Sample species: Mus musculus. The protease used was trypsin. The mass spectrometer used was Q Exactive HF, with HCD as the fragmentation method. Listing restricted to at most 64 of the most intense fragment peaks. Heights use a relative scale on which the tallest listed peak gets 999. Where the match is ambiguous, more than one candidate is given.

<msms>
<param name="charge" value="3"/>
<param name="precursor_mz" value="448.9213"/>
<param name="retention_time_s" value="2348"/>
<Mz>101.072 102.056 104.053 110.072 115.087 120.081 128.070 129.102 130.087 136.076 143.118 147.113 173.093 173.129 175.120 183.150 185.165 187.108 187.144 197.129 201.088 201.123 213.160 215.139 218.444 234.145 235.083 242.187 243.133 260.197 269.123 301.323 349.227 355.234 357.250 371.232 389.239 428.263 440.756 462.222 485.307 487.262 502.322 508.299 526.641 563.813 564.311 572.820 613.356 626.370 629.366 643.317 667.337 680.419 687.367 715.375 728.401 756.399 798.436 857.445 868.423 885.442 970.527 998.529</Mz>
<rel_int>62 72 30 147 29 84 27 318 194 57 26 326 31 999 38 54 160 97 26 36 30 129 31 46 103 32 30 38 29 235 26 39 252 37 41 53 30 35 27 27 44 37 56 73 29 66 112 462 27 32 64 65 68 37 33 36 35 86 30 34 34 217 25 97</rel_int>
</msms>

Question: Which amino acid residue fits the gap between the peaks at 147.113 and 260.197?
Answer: With a residue mass of 113.084, leucine or isoleucine (L/I) matches the gap of 113.084.

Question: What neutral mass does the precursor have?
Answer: From (m/z − 1.00728) × 3 we get 1343.742 Da.

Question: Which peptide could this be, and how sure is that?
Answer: SLERTQQLELK
Match confidence: 99%

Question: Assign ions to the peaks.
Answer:
- y1, 147.11
- y2, 260.20
- y3, 389.24
- y4, 502.32
- y8++, 508.30
- y9++, 572.82
- y10++, 629.37
- b2, 201.12
- b6, 715.38
- y1-H2O, 129.10
- y1-NH3, 130.09
- y2-H2O, 242.19
- y3-H2O, 371.23
- y5-NH3, 613.36
- y9-H2O++, 563.81
- y9-NH3++, 564.31
- a2, 173.13
- int LE-CO, 215.14
- int LE, 243.13
- Q immonium, 101.07
- E immonium, 102.06

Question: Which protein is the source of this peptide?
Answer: MAP7 domain-containing protein 2 (Map7d2, A2AG50), residues 156 to 166.

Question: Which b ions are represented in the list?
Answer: b2 and b6.